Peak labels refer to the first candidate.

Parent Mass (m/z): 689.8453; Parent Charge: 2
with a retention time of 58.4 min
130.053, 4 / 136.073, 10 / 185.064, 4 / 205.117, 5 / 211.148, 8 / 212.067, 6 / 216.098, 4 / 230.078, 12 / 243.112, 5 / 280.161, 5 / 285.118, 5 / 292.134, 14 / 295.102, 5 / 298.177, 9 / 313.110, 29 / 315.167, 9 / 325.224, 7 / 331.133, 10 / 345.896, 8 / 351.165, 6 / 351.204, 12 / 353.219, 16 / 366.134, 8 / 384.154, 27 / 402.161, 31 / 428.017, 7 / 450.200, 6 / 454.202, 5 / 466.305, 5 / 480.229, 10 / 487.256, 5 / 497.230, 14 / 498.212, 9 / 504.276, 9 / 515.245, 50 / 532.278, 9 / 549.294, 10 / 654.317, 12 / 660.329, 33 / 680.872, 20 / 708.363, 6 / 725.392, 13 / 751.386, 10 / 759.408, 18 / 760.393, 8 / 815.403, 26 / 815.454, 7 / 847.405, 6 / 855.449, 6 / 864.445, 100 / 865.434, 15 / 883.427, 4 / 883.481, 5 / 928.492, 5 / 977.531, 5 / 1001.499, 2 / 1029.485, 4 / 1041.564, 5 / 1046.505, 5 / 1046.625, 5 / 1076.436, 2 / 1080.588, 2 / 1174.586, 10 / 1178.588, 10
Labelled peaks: y2 = 205.117, y6 = 654.317, y8 = 864.445, y9 = 977.531, b2 = 230.078, b4 = 402.161, b5 = 515.245, b7 = 725.392, b10 = 1046.505, b11 = 1174.586, y3-H2O = 315.167, y8-NH3 = 847.405, b2-H2O = 212.067, b3-H2O = 313.110, b4-H2O = 384.154, b5-H2O = 497.230, b5-NH3 = 498.212, b7-NH3 = 708.363, b9-H2O = 865.434, b10-NH3 = 1029.485, int(NT) = 216.098, int(PIS) = 298.177, int(SAYQ) = 450.200, int(PISAY) = 532.278, immonium Y = 136.073
Match: DNTALPISAYQVS (confidence 0.99)
Chemical formula: C60H95N15O22
Calculated monoisotopic mass: 1377.6776 Da
Mass error: -1.1 ppm
Intensity explained: 54%
Bonds covered: 6 of 12
Neutral mass: 1377.676 Da
Stretches of unproven order: D1-N2, T3-A4, P6-I7, S8-Y10, V12-S13

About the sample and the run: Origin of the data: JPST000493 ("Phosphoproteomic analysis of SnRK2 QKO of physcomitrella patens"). Recorded for this sample: organism: Physcomitrella patens. Protein cleavage by trypsin. The mass spectrometer used for acquisition was TripleTOF 5600.